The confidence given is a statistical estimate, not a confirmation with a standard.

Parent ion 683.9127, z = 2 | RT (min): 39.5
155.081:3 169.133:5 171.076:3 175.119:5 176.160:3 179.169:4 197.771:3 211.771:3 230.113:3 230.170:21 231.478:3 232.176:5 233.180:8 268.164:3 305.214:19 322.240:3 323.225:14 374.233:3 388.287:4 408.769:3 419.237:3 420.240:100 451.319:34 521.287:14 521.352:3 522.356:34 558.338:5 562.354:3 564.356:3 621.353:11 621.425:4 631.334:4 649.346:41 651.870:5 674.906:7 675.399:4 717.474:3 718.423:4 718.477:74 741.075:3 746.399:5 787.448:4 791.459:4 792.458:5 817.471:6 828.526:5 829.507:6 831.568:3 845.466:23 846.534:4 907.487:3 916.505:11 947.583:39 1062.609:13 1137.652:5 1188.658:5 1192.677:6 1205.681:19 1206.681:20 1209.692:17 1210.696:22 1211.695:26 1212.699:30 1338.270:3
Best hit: [TMTpro]-N[Deamidated]TQPVAK[TMTpro]
Assignment confidence: near certain
PTMs: a TMTpro tag on the N-terminus, deamidation on N1 and a TMTpro tag on K7
Matched intensity: 59%
Bond coverage: 6 of 6
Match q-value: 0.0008
Protein's organism: Homo sapiens
Measured neutral mass: 1365.811 Da
Stretches of unproven order: none
Peak assignments: 230.113 (int(TQ)) | 268.164 (int(PVA)) | 305.214 (cleaved tag) | 420.240 (b1) | 451.319 (y1) | 521.287 (b2) | 522.356 (y2) | 621.353 (a3) | 621.425 (y3) | 631.334 (b3-H2O) | 649.346 (b3) | 674.906 (precursor-H2O^2) | 675.399 (precursor-NH3^2) | 718.477 (y4) | 746.399 (b4) | 817.471 (a5) | 829.507 (y5-NH3) | 845.466 (b5) | 846.534 (y5) | 916.505 (b6) | 947.583 (y6)

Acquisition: The biological material was derived from Homo sapiens. Cleavage enzyme: trypsin. Instrument used: Orbitrap Exploris 480. Fragmentation used: HCD.